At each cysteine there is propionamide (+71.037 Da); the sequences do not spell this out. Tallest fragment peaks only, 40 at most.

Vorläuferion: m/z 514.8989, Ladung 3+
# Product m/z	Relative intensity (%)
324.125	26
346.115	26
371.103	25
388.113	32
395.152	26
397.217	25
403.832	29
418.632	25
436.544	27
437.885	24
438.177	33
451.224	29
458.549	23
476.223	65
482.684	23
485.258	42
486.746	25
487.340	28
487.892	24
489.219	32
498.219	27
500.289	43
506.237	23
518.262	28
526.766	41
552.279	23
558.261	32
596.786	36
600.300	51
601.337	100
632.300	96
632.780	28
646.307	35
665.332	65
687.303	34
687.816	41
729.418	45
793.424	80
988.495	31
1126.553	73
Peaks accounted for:
| m/z | ion |
|---|---|
| 665.332 | y5 |
| 793.424 | y6 +K |
| 397.217 | y6++ |
Hits:
  SQM[Oxidation]EEEKTEM[Oxidation]IR - toss-up, 60%

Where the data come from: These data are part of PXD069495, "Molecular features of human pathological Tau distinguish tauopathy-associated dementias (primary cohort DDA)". Sample source (organism): Homo sapiens. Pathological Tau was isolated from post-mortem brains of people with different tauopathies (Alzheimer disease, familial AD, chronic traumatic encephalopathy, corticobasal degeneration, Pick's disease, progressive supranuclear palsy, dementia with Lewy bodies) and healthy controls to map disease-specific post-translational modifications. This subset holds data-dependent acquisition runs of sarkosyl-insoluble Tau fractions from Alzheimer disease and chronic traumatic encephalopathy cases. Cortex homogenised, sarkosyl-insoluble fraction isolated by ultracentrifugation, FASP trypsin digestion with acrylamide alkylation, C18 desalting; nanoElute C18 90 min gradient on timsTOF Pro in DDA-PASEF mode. Recorded for this sample: material: cerebral cortex; clinical group: Alzheimer disease; extract: sarkosyl-insoluble fraction. Protein digestion was performed with trypsin. Tandem mass spectra were obtained on timsTOF Pro.